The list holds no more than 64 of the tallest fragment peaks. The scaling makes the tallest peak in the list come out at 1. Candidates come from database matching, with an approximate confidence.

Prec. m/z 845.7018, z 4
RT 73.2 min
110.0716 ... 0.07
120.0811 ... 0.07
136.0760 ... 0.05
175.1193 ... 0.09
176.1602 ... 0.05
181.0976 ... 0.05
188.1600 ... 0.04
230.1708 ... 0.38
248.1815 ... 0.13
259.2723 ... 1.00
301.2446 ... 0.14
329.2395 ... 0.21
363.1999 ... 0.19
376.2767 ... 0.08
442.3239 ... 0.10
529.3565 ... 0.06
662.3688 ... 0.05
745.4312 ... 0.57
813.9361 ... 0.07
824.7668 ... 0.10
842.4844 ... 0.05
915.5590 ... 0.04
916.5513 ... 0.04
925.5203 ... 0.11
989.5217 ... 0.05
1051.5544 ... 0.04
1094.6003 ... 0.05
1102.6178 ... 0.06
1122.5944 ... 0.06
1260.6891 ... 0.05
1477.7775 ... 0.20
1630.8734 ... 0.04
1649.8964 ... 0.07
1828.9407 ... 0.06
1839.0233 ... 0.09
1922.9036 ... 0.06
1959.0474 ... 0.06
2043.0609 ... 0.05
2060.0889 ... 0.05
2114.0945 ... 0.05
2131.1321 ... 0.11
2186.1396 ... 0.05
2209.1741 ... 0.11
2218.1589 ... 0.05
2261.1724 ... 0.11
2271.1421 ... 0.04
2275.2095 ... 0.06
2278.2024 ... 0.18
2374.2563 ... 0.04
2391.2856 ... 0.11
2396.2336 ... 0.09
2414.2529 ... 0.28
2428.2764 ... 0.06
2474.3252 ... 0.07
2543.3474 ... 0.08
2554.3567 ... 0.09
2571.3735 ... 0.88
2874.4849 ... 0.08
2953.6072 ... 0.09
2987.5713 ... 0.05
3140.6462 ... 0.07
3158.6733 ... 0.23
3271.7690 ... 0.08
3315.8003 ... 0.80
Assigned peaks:
mz,ion
120.08,immonium F
175.12,y1
230.17,cleaved tag
301.24,a1
329.24,b1
363.20,y3
442.32,b2
529.36,b3
745.43,b5
842.48,b6
925.52,b7-CH4SO
989.52,b7
1051.55,y7
1122.59,y8
1477.78,y11
1828.94,y14-NH3
1839.02,b15-CH4SO
1959.05,y15
2043.06,y16-NH3
2060.09,y16
2114.09,y17-NH3
2131.13,y17
2261.17,y18-NH3
2278.20,y18
2374.26,y19-NH3
2391.29,y19
2474.33,y20-CH4SO
2571.37,y21-CH4SO
2874.48,y24-CH4SO
2953.61,b23-CH4SO
2987.57,y25-CH4SO
Proposed sequence: [TMT6plex]-VISTDPM[Oxidation]IFATIRPN[Deamidated]NIQASEK[TMT6plex]DTSR (0.95)
Elemental formula: C140[13C]8H245N37[15N]2O48S; Calculated mass: 3378.7859 Da; Precursor error: -2.3 ppm; Matched intensity: 51%; Bonds covered: 15 of 25; Taxon: Bacillus subtilis; Neutral mass: 3378.778 Da; Residues the ladder does not order: T4-D5, I12-N15, N16-Q18, S20-D23, T24-S25

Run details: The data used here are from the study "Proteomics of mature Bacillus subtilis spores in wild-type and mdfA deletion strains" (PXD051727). Source species: Bacillus subtilis PY79. Cleaved with trypsin. The experiment used Orbitrap Fusion as its mass spectrometer.